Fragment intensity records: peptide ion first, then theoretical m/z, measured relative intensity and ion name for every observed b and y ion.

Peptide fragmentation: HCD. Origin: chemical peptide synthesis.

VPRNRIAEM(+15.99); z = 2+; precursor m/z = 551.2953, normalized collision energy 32
- [166.053]=51 y1
- [197.128]=6 b2
- [295.096]=11 y2
- [312.190]=21 b5++
- [353.230]=7 b3
- [366.133]=7 y3
- [368.732]=5 b6++
- [404.251]=8 b7++
- [453.235]=13 y7++
- [467.272]=5 b4
- [468.772]=100 b8++
- [501.761]=19 y8++
- [749.361]=12 y6
- [936.537]=5 b8

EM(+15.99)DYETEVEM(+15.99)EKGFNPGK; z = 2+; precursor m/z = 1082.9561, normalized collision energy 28
- [277.085]=9 b2
- [301.187]=100 y3
- [415.230]=17 y4
- [619.320]=44 y6
- [684.218]=12 b5
- [747.415]=11 y7
- [887.404]=46 y15++
- [944.917]=30 y16++
- [1018.435]=14 y17++
- [1023.493]=33 y9
- [1152.535]=35 y10
- [1251.604]=14 y11
- [1380.646]=11 y12
- [1481.694]=9 y13

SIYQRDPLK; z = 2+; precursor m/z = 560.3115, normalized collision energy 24
- [147.113]=19 y1
- [201.123]=7 b2
- [260.197]=3 y2
- [357.250]=100 y3
- [364.187]=1 b3
- [378.722]=1 y6++
- [382.190]=2 b6++
- [430.717]=3 b7++
- [460.253]=20 y7++
- [472.277]=2 y4
- [487.259]=1 b8++
- [516.795]=2 y8++
- [628.378]=3 y5
- [648.346]=2 b5
- [756.436]=5 y6
- [763.373]=100 b6
- [860.426]=3 b7
- [919.500]=15 y7
- [973.510]=21 b8

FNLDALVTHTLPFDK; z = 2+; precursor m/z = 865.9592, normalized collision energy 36
- [147.113]=15 y1
- [262.119]=88 b2
- [262.140]=18 y2
- [375.203]=7 b3
- [409.208]=17 y3
- [490.230]=9 b4
- [506.261]=100 y4
- [506.267]=100 b9++
- [561.267]=6 b5
- [619.345]=19 y5
- [674.351]=4 b6
- [720.393]=22 y6
- [857.452]=12 y7
- [958.499]=20 y8
- [1011.526]=4 b9
- [1057.568]=13 y9
- [1112.573]=3 b10
- [1170.652]=6 y10
- [1241.689]=7 y11
- [1356.716]=8 y12
- [1469.800]=2 y13

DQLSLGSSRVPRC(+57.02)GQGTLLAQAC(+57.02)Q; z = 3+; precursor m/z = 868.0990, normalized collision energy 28
- [147.076]=100 y1
- [244.093]=52 b2
- [307.107]=60 y2
- [357.177]=11 b3
- [378.144]=15 y3
- [701.346]=4 b7
- [757.381]=10 b14++
- [821.410]=7 b15++
- [900.445]=13 b17++
- [956.987]=42 b18++
- [1013.529]=55 b19++
- [1023.502]=42 y19++
- [1049.047]=60 b20++
- [1080.044]=12 y20++
- [1113.076]=68 b21++
- [1123.560]=44 y21++
- [1148.595]=66 b22++
- [1180.102]=25 y22++
- [1228.610]=33 b23++

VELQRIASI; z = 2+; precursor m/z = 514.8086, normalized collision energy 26
- [132.102]=16 y1
- [219.134]=42 y2
- [229.118]=70 b2
- [290.171]=5 y3
- [313.685]=3 b5++
- [342.202]=6 b3
- [370.227]=5 b6++
- [400.753]=15 y7++
- [403.255]=2 y4
- [405.745]=7 b7++
- [449.261]=8 b8++
- [465.274]=2 y8++
- [470.261]=2 b4
- [559.356]=14 y5
- [626.362]=9 b5
- [687.415]=33 y6
- [739.446]=15 b6
- [800.499]=100 y7
- [810.483]=42 b7
- [897.515]=18 b8
- [929.541]=23 y8